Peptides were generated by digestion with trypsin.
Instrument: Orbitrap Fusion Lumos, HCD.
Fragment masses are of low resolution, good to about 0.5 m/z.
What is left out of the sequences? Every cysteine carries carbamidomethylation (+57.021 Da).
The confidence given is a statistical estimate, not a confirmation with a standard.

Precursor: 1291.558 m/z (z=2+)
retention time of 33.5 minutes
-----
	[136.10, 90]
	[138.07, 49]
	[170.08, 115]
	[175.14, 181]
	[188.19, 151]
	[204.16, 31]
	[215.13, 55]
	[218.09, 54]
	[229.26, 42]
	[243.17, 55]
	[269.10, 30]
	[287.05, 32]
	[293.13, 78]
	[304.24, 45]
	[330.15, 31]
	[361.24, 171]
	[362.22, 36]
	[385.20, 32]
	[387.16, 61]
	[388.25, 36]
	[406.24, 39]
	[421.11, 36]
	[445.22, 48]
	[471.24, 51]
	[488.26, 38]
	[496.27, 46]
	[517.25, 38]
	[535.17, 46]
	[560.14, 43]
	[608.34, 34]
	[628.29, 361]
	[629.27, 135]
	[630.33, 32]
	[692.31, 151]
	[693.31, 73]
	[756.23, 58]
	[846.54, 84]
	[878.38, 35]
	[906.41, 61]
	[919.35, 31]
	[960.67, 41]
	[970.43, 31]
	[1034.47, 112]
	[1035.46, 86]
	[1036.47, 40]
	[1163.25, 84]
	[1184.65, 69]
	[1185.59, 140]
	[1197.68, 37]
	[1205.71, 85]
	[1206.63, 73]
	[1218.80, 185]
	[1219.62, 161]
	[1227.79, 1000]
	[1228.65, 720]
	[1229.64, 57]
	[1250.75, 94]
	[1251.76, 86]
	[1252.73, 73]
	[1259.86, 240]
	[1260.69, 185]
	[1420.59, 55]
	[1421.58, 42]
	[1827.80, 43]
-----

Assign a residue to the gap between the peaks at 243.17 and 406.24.
The peaks are 163.07 apart, matching tyrosine (Y) with residue mass 163.06.

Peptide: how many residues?
The peptide has 21 residues.

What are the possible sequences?
ELYEVERDGNTIEYDGM(+15.99)TM(+15.99)ER
Match confidence: 0.99
Not ruled out: none in contention

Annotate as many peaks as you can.
175.14 y1, 1034.47 b8 or y8, 136.10 immonium Y, 1205.71 b10, 1163.25 y9, 1206.63 b10 13C, 756.23 y6, 243.17 b2, 215.13 a2, 304.24 y2, 406.24 b3, 517.25 b4-H2O, 287.05 y2-NH3, 919.35 b7

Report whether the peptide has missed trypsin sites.
Missed cleavage count: 1; located after R7.

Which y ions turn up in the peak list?
y1, y2, y6 and y9.